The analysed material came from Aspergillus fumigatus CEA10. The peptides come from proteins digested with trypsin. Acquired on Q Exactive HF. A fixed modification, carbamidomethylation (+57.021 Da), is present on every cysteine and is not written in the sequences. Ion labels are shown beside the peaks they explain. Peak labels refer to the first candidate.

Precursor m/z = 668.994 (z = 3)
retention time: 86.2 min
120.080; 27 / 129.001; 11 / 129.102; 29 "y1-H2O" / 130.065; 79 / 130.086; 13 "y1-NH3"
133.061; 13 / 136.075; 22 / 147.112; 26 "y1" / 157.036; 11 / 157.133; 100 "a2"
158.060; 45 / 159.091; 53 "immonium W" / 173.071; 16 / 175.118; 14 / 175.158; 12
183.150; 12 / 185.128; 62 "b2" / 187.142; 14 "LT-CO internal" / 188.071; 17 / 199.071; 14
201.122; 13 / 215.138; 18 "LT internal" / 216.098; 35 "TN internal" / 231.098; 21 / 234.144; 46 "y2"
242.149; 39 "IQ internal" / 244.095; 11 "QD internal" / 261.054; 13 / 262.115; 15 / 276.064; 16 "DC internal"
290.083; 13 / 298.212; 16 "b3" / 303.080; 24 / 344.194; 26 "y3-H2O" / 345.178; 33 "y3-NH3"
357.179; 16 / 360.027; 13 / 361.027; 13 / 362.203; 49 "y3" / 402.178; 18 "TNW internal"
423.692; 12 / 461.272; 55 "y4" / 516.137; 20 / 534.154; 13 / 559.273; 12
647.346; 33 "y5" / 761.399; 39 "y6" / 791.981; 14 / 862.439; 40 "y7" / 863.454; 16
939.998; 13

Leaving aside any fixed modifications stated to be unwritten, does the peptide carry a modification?
Modifications to report: none.

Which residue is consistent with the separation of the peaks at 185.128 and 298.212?
The two peaks differ by 113.084; this matches leucine or isoleucine (L/I), residue mass 113.084.

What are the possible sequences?
AIIQDCEEALTNWVQSK
Posterior probability: 0.99

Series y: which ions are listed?
y1, y2, y3, y4, y5, y6 and y7.

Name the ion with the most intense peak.
The peak at m/z 157.133 belongs to a2, i.e. the first 2 residues (AI), charge 1+, minus CO.

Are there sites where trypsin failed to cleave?
There are none.

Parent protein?
Eisosome core component (PIL1, A0A229XT98), residues 250 to 266.